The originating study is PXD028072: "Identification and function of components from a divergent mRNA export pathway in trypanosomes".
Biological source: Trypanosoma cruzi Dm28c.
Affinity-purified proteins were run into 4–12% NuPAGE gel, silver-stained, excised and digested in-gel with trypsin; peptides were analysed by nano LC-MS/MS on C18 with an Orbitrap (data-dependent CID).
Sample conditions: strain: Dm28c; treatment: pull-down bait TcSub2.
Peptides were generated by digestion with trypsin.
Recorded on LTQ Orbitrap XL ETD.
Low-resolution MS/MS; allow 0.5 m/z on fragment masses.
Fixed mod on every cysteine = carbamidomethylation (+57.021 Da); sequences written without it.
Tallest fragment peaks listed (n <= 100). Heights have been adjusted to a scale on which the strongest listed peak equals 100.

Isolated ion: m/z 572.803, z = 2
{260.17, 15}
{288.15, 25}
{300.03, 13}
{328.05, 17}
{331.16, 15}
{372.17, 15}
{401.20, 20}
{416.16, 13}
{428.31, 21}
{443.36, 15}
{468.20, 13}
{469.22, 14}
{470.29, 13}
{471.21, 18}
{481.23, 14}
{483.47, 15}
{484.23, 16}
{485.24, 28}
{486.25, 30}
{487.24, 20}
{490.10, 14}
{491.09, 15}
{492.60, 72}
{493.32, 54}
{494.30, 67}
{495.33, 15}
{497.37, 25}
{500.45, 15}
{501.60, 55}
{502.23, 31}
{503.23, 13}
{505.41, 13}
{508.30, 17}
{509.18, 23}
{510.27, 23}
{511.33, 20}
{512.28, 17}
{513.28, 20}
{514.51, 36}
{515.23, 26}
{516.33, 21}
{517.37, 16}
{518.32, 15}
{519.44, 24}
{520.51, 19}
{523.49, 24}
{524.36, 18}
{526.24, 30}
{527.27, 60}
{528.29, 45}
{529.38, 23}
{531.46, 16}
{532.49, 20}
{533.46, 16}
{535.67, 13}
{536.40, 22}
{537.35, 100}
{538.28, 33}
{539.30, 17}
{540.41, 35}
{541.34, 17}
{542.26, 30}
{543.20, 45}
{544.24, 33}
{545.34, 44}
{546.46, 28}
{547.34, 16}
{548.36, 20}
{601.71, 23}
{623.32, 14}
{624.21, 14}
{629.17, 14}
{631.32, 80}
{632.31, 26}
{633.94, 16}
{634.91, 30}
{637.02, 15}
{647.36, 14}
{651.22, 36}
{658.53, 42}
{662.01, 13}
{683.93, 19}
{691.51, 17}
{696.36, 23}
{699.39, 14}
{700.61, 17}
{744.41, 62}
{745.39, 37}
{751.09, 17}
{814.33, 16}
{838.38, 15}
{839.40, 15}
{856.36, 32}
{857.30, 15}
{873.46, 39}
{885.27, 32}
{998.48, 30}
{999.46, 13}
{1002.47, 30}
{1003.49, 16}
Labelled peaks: y2 (260.17), y3 (331.16), b4 (401.20), y4 (494.30), y4 isotope (495.33), y8++ (502.23), y9++ (537.35), y5 (631.32), y5 isotope (632.31), b6 (651.22), y6 (744.41), y6 isotope (745.39), b7 (814.33), y7 (873.46), b8 (885.27), b9 (998.48), b9 isotope (999.46), y8 (1002.47), y8 isotope (1003.49)
Match: AAEELHYALK [0.99]
Modifications: none
Chemical formula: C52H81N13O16
Protein match: RNA helicase (DED1, V5BCZ2)
Residues the ladder does not order: none